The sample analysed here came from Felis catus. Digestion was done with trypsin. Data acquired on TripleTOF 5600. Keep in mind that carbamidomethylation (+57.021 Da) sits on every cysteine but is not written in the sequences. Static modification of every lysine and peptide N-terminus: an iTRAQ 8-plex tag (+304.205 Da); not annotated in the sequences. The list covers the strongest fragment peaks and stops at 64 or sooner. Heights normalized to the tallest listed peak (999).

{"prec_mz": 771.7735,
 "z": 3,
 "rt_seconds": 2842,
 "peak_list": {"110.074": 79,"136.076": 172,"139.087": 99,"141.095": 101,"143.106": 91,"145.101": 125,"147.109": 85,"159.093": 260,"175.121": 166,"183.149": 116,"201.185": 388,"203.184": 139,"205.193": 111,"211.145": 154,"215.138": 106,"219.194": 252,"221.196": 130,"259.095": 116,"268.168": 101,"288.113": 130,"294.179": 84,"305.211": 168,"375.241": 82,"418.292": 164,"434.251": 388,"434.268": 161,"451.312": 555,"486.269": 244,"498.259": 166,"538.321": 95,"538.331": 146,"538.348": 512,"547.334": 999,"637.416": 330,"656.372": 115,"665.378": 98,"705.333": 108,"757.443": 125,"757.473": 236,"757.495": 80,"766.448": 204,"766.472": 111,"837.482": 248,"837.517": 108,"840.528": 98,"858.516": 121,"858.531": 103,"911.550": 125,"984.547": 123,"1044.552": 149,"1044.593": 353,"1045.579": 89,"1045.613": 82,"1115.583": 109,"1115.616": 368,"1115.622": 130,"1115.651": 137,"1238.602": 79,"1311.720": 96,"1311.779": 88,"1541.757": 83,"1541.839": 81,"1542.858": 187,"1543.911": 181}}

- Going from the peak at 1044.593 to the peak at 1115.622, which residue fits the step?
  Spacing 71.029 -> alanine (A), residue mass 71.037.

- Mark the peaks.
  451.312 y1 +K
538.348 y2 +S
637.416 y3 +V
766.472 y4 +E
837.482 y5 +A
984.547 y6 +F
434.251 b1 +E
547.334 b2 +L
757.473 b4 +PL
858.531 b5 +T
1044.593 b7 +AD
1115.622 b8 +A
840.528 b5-H2O
911.550 b6-H2O
305.211 intact tag

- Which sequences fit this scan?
    ELPLTADALTFAEVSK, 99%